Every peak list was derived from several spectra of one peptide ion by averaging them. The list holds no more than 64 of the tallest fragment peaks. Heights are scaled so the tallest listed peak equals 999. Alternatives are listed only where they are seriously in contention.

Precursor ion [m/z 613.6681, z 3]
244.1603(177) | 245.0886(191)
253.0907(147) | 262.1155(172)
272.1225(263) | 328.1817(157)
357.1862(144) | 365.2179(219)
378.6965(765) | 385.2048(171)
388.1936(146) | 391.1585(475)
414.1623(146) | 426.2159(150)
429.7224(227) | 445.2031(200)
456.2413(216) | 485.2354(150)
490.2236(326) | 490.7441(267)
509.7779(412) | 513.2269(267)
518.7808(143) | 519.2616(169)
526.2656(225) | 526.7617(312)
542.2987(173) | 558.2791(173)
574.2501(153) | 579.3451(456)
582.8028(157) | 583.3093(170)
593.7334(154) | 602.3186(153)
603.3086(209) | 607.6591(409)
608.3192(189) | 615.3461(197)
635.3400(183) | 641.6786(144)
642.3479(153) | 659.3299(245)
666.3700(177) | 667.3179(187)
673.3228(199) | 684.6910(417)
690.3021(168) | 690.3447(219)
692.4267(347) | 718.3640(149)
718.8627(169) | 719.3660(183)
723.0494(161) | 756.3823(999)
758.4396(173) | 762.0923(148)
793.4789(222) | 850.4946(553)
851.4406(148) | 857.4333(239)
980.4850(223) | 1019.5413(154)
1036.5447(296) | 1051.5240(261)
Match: FNEVLSIGEGTLTIAFK
Certainty: 99%
Chemical formula: C85H135N19O26 | Intensity explained: 35% | Bond coverage: 11 of 16
Peak identities:
244.1603(177) [none] | 245.0886(191) [b2-NH3+]
253.0907(147) [none] | 262.1155(172) [b2+]
272.1225(263) [none] | 328.1817(157) [none]
357.1862(144) [none] | 365.2179(219) [y3+]
378.6965(765) [none] | 385.2048(171) [none]
388.1936(146) [none] | 391.1585(475) [b3+]
414.1623(146) [none] | 426.2159(150) [none]
429.7224(227) [none] | 445.2031(200) [none]
456.2413(216) [internal NEVL] | 485.2354(150) [none]
490.2236(326) [b4+] | 490.7441(267) [none]
509.7779(412) [y10-H2O++] | 513.2269(267) [none]
518.7808(143) [y10++] | 519.2616(169) [none]
526.2656(225) [none] | 526.7617(312) [none]
542.2987(173) [none] | 558.2791(173) [none]
574.2501(153) [none] | 579.3451(456) [y5+]
582.8028(157) [none] | 583.3093(170) [none]
593.7334(154) [none] | 602.3186(153) [none]
603.3086(209) [b5+] | 607.6591(409) [p-H2O+++]
608.3192(189) [none] | 615.3461(197) [none]
635.3400(183) [none] | 641.6786(144) [none]
642.3479(153) [none] | 659.3299(245) [none]
666.3700(177) [y13-H2O++] | 667.3179(187) [none]
673.3228(199) [b6-NH3+] | 684.6910(417) [none]
690.3021(168) [none] | 690.3447(219) [b6+]
692.4267(347) [y6+] | 718.3640(149) [none]
718.8627(169) [none] | 719.3660(183) [none]
723.0494(161) [none] | 756.3823(999) [none]
758.4396(173) [none] | 762.0923(148) [none]
793.4789(222) [y7+] | 850.4946(553) [y8+]
851.4406(148) [none] | 857.4333(239) [none]
980.4850(223) [none] | 1019.5413(154) [y10-NH3+]
1036.5447(296) [y10+] | 1051.5240(261) [none]

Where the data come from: The origin of the sample is Zea mays. The fragmentation method was CID.